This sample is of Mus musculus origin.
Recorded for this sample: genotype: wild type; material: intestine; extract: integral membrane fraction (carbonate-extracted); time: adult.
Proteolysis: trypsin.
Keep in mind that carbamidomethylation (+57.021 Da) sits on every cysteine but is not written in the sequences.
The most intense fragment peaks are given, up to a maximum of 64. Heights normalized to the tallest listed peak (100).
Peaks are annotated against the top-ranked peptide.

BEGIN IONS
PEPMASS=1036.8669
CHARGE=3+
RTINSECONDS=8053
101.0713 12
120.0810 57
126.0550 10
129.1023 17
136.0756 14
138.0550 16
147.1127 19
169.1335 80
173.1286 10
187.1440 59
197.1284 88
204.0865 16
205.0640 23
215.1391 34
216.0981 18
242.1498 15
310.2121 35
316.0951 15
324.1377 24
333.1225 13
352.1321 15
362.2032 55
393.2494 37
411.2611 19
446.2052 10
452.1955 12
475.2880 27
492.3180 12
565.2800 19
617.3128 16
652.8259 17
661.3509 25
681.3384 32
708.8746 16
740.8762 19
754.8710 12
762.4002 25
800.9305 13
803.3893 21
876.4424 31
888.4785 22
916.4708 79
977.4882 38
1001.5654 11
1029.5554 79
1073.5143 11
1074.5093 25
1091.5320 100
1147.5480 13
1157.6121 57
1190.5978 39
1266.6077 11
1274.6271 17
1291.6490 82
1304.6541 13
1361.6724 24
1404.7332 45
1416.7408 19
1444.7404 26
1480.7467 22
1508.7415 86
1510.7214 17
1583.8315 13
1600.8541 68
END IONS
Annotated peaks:
| m/z | ion |
|---|---|
| 147.1127 | y1 +K |
| 362.2032 | y3 +SQ |
| 475.2880 | y4 +I |
| 661.3509 | y6 +GE |
| 762.4002 | y7 +T |
| 876.4424 | y8 +N |
| 977.4882 | y9 +T |
| 1091.5320 | y10 +N |
| 1190.5978 | y11 +V |
| 1291.6490 | y12 +T |
| 1404.7332 | y13 +I |
| 1600.8541 | y15 +PV |
| 800.9305 | y15^2 |
| 215.1391 | b2 +TI |
| 617.3128 | b5 +MDR |
| 803.3893 | b6 +W |
| 916.4708 | b7 +I |
| 1029.5554 | b8 +L |
| 1157.6121 | b9 +Q |
| 1304.6541 | b10 +M[+15.9949] |
| 652.8259 | b10^2 |
| 1361.6724 | b11 +G |
| 681.3384 | b11^2 |
| 1508.7415 | b12 +F |
| 754.8710 | b12^2 |
| 129.1023 | y1-H2O |
| 1073.5143 | y10-H2O |
| 1074.5093 | y10-NH3 |
| 1274.6271 | y12-NH3 |
| 1583.8315 | y15-NH3 |
| 197.1284 | b2-H2O |
| 1444.7404 | b12-CH4SO |
| 187.1440 | a2 |
| 888.4785 | a7 |
| 1001.5654 | a8 |
| 1480.7467 | a12 |
| 205.0640 | int(M[+15.9949]G) |
| 216.0981 | int(NT) |
| 242.1498 | int(LQ) |
| 310.2121 | int(PVI) |
| 333.1225 | int(QM[+15.9949]G) |
| 352.1321 | int(M[+15.9949]GF) |
| 411.2611 | int(PVIT) |
| 446.2052 | int(LQM[+15.9949]G) |
| 101.0713 | imm. Q |
| 120.0810 | imm. F |
Putative peptide: TIMDRWILQM[+15.9949]GFPVITVNTNTGEISQK (0.99)
Modified residues: oxidation on M10
Chemical formula: C137H222N36O42S2
Error: +0.2 ppm
Explained intensity: 81%
Backbone bonds with an ion: 20 of 26
From protein: Aminopeptidase N (Anpep, P97449)
Location: 538-564
Neutral mass: 3107.579 Da
Residues the ladder does not order: T1-I2, M3-R5, P13-V14, G22-E23, S25-Q26